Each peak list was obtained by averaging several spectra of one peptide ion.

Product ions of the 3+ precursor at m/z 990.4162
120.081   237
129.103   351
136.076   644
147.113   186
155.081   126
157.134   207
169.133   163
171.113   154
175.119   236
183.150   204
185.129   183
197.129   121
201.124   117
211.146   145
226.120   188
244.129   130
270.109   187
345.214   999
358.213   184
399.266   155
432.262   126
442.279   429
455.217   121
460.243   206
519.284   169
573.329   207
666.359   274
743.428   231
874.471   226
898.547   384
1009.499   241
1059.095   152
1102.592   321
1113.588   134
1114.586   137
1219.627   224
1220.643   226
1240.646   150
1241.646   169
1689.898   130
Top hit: GGDGN[Deamidated]YGYN[Deamidated]AATEEYGN[Deamidated]MIDMGILDPTK
ID confidence: 90%
Modified residues: deamidation on N5, deamidation on N9 and deamidation on N17
Chemical formula: C126H185N29O50S2
Calculated mass: 2968.2267 Da
Explained intensity: 40%
Protein's organism: Escherichia coli
Order not shown by the fragments: G1-M18, I19-D20, G22-I23, P26-T27
Ion assignments: y1-H2O at 129.103, imm. Y at 136.076, y1 at 147.113, internal-AAT-H2O at 226.120, internal-AAT at 244.129, y3 at 345.214, y4 at 460.243, y5 at 573.329, y7 at 743.428, y8 at 874.471, y10 at 1102.592

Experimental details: Species: Escherichia coli. Ion dissociation was performed by HCD.